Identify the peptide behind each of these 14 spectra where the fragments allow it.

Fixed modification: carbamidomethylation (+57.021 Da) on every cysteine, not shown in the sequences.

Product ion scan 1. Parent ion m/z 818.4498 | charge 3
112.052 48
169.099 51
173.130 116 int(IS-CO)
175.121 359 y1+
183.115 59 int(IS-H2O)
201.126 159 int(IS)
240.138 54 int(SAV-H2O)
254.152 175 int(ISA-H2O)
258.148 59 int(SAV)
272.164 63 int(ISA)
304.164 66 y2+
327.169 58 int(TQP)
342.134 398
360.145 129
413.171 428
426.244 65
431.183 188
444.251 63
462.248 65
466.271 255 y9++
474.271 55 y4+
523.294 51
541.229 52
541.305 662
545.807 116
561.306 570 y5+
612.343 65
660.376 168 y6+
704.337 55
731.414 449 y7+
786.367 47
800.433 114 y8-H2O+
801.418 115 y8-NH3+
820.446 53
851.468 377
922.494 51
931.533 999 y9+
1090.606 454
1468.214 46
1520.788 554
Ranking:
#1 GARCNVIITQPRRISAVSVAQ[Deamidated]R: 0.90
Taxon: Homo sapiens

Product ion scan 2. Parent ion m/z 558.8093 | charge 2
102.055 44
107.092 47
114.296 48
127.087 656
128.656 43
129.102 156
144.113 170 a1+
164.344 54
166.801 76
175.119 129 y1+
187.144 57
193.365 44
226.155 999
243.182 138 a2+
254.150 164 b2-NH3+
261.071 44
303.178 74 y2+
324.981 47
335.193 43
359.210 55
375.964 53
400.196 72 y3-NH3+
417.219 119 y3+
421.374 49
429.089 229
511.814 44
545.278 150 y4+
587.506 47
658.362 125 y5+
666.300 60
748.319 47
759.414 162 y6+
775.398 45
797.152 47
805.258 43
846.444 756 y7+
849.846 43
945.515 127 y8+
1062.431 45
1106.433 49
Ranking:
#1 [Carbamyl]-KVSTLQNQR: 0.99
Taxon: Homo sapiens

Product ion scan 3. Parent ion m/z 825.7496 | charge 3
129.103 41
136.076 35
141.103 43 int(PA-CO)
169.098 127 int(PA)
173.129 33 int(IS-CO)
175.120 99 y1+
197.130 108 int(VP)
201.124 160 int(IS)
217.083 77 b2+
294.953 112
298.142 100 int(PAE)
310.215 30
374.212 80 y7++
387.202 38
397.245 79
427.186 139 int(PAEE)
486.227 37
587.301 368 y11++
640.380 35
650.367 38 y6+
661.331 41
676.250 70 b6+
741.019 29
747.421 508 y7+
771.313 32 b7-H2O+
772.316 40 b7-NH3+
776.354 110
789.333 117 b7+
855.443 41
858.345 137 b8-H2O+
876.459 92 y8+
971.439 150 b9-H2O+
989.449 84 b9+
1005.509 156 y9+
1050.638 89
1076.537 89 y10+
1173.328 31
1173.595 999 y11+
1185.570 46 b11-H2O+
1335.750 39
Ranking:
#1 TDSDQ[Deamidated]QISILTVPAEEPGTFAVR: 0.50
#2 TDSDQQ[Deamidated]ISILTVPAEEPGTFAVR: 0.45
Taxon: Homo sapiens

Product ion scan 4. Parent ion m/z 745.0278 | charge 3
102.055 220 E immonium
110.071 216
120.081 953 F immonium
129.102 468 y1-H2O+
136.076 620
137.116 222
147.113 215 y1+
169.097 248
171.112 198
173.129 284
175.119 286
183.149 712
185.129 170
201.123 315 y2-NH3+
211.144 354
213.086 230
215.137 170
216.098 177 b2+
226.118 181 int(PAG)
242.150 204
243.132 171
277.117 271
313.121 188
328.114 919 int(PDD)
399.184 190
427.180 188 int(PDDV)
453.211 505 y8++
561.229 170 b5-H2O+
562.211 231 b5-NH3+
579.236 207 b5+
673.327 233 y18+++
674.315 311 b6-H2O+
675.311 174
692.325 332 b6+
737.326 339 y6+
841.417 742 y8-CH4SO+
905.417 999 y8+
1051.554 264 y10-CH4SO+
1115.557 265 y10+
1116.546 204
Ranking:
#1 QSSFEIPDDVPLPAGWEM[Oxidation]AK: 0.90
Taxon: Homo sapiens

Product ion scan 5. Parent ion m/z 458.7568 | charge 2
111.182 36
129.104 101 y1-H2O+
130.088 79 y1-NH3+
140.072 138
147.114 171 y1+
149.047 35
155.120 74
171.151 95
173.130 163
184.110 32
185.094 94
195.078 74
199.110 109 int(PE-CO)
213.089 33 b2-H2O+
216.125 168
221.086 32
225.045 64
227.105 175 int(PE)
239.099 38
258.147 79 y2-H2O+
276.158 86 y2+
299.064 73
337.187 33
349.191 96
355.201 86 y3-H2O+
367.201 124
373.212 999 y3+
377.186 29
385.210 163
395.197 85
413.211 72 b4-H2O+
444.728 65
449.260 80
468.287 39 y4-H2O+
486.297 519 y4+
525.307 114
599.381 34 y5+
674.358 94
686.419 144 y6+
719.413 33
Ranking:
#1 Q[Deamidated]TSILPEK: 0.99
Taxon: Homo sapiens

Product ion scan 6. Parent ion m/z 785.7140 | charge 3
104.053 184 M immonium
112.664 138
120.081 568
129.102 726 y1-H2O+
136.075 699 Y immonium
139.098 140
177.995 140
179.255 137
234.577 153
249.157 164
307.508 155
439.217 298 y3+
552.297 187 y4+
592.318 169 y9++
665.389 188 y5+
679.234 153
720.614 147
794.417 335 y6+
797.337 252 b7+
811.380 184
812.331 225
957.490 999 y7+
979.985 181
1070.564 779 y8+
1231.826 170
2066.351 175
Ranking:
#1 YKESSAMCQSLLYELLYEK: 0.90
Taxon: Homo sapiens

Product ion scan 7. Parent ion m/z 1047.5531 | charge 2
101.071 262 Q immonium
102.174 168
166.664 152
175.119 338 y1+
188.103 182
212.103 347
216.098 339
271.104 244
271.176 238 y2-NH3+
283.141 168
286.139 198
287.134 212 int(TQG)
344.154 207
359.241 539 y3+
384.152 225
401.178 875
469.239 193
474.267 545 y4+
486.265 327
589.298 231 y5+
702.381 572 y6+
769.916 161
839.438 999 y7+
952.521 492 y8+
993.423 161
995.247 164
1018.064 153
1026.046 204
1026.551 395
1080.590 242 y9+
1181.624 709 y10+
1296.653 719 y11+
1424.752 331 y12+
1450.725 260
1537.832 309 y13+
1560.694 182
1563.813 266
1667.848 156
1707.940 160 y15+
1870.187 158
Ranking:
#1 [Carbamyl]-NTQGILKDTQIHLDDALR: 0.60
#2 [Carbamyl]-NTQGILKDTQLHLDDAIR: 0.25
#3 NTQGILK[Carbamyl]DTQLHLDDAIR: 0.15

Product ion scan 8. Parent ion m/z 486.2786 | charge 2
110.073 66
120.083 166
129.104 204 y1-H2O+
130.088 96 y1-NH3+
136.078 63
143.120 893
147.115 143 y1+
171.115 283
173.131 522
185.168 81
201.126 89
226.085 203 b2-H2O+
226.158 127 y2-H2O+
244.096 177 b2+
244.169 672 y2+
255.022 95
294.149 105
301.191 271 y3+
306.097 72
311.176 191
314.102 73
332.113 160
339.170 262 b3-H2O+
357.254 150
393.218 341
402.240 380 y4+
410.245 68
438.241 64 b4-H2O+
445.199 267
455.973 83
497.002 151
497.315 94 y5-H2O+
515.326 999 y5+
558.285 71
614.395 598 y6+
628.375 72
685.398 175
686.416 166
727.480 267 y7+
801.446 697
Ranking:
#1 ENLVLTGPK selected as M+1: 0.90
Taxon: Homo sapiens

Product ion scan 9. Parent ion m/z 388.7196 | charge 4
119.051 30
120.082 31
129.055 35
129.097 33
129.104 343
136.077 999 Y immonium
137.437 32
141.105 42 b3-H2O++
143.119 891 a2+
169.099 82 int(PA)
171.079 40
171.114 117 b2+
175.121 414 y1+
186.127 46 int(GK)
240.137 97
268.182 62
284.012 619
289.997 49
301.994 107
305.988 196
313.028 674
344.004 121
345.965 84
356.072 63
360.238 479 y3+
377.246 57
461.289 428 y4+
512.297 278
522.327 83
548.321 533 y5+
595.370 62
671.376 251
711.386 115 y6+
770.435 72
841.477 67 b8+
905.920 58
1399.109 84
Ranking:
#1 AVKRPASMYSTGKR: 0.90
Taxon: Homo sapiens

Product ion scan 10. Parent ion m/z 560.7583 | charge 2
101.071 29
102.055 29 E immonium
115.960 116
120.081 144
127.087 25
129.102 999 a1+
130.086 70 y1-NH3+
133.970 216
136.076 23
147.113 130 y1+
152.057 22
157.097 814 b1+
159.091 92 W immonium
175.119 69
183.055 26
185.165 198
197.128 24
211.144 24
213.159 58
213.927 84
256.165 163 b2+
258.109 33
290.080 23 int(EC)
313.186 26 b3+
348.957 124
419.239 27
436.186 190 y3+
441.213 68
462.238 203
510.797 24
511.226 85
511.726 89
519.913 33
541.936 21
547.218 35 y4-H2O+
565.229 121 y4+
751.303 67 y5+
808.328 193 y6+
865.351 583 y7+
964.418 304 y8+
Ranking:
#1 [Carbamyl]-IVGGWECEK: 0.99

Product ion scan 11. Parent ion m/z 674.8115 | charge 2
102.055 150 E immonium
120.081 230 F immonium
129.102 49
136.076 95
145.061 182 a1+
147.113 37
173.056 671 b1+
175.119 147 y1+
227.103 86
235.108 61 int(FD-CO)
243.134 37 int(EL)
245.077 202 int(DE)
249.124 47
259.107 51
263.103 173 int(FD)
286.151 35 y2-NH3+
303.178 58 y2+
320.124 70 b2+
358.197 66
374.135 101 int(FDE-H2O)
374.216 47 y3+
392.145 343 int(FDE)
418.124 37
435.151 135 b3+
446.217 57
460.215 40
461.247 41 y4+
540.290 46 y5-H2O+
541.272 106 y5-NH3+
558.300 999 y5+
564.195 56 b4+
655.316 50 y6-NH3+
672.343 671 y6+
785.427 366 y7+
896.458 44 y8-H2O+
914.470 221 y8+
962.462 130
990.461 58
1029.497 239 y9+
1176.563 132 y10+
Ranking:
#1 [Carbamyl]-EFDELNPSAQR: 0.99
Taxon: Homo sapiens

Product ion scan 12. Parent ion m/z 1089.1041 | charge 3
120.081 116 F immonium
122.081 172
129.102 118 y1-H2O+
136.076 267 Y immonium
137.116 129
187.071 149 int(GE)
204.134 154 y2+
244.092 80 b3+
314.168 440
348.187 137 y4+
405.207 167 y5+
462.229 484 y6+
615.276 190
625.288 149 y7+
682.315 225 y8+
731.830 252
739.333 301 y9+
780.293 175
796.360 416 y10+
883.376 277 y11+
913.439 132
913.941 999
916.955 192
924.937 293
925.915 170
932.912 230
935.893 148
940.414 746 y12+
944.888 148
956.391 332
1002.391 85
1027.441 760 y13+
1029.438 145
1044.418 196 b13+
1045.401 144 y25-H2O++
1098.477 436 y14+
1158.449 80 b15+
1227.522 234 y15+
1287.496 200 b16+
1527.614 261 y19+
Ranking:
#1 [Acetyl]-GGSGGSHGGGSGFGGESGGSYGGGEEASGSGGGYGGGSGK: 0.90
Taxon: Homo sapiens

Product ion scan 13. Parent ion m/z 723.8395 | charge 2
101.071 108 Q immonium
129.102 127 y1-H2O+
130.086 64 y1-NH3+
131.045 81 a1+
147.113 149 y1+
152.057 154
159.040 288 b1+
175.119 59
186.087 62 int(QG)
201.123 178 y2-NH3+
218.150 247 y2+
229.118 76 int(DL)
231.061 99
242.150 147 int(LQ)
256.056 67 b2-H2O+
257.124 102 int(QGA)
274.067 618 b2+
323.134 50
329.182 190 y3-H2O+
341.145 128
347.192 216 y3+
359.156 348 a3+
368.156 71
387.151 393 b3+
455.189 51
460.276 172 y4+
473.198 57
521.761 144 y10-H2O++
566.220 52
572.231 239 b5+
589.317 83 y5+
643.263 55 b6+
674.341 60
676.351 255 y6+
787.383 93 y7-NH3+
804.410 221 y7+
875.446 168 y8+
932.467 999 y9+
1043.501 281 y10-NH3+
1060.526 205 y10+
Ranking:
#1 [Carbamyl]-DDLQGAQSEIEAK: 0.99
Taxon: Homo sapiens

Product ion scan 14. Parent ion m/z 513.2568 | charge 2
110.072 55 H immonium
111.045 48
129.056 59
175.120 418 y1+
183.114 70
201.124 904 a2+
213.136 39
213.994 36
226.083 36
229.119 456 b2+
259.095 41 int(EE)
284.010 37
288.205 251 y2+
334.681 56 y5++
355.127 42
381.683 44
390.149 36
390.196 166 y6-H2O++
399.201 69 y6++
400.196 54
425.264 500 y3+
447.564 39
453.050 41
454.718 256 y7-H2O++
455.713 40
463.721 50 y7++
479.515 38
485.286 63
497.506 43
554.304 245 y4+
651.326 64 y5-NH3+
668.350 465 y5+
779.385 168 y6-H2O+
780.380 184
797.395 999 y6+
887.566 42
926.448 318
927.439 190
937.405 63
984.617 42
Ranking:
#1 VEENEHLR: 0.99
Taxon: Homo sapiens

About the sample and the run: The sample derives from Homo sapiens. The digestion used trypsin. Tandem mass spectra were obtained by HCD.